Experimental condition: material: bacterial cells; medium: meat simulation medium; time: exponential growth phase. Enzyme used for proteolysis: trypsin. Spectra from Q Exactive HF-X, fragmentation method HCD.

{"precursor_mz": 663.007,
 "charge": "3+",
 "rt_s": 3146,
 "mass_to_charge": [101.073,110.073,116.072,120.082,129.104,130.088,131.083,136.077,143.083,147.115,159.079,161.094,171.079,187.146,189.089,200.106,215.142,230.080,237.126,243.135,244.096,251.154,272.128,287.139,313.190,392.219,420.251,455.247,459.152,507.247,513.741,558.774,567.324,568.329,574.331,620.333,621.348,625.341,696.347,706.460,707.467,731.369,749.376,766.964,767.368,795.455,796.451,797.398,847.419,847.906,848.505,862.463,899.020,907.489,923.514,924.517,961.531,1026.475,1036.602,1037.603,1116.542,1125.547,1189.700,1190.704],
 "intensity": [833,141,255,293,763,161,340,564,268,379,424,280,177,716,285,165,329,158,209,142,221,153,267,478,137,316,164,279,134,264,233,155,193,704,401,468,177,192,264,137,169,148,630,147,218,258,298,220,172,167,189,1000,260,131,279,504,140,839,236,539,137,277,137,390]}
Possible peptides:
1. HIGFIGGDNDVLELDGTSK 99%
Molecular formula: C86H135N23O31
Intensity explained: 38%
Fragment ions: y8 862.463, b10 1026.475, y1-H2O 129.104, b5 568.329, y7 749.376, y6 620.333, y1 147.115, y4 392.219, immonium F 120.082, b4 455.247, b11 1125.547, y5 507.247, b10++ 513.741, b8 797.398, y1-NH3 130.088, internal GGD 230.080, b2 251.154, y7-H2O 731.369, immonium H 110.073, y9 961.531